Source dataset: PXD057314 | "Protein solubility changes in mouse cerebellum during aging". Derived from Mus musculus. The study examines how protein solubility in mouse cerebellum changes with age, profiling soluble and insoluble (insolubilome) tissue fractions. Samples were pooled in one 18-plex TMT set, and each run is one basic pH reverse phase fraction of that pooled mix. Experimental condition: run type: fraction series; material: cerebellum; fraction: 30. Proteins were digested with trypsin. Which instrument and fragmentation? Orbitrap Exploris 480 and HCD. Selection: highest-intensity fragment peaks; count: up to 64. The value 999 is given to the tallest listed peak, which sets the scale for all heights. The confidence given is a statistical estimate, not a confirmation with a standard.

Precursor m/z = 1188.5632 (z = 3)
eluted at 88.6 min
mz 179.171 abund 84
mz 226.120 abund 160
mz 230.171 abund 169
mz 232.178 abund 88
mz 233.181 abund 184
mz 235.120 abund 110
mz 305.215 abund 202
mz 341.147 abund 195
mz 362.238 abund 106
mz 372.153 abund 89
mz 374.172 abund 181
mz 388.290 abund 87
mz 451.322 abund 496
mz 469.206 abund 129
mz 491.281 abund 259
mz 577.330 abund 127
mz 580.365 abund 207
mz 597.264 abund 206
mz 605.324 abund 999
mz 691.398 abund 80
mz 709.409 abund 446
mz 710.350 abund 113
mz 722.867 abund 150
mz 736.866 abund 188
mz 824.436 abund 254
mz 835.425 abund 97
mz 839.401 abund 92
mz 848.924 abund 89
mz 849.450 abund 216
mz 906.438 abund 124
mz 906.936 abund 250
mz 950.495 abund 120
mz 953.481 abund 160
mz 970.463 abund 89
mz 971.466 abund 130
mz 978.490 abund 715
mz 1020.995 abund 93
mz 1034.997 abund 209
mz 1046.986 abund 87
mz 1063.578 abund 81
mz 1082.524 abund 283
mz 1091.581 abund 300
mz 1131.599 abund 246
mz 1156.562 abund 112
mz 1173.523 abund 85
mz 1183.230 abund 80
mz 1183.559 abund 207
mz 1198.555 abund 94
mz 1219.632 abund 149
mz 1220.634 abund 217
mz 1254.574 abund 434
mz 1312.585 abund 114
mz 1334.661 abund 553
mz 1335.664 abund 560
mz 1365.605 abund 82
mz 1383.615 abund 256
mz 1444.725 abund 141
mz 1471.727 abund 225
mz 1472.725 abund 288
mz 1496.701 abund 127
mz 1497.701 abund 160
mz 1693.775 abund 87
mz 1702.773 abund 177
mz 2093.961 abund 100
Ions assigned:
y1 451.322
y2 580.365
y3 709.409
y4 824.436
y5 953.481
y6 1082.524
y8 1254.574
y9 1383.615
y10 1496.701
y15²⁺ 1046.986
b1 362.238
b2 491.281
b3 605.324
b5 849.450
b6 978.490
b7 1091.581
b8 1219.632
b9 1334.661
b10 1471.727
b12²⁺ 848.924
b13²⁺ 906.438
b14²⁺ 970.463
y3-H2O 691.398
y9-H2O 1365.605
a3 577.330
a6 950.495
a7 1063.578
int. PQ 226.120
int. HP 235.120
int. ENP 341.147
int. QDQ 372.153
int. PFE 374.172
int. PQDQ 469.206
int. PQDQQ 597.264
int. PQDQQI 710.350
whole tag 305.215
b13²⁺ 13C 906.936
b8 13C 1220.634
b9 13C 1335.664
b10 13C 1472.725
y10 13C 1497.701
Candidate: [TMTpro]-GENPFEIQDHPQDQQIEGDEEDEEK[TMTpro] - very strong
Modifications: a TMTpro tag on the N-terminus and a TMTpro tag on K25
Chemical formula: C138[13C]14H229N35[15N]4O59
Calculated mass: 3562.6469 Da
Precursor error: +5.9 ppm
Intensity explained: 77%
Cleavages seen: 21 of 24
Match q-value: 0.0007
Order not shown by the fragments: P4-F5, P11-Q12, G18-D19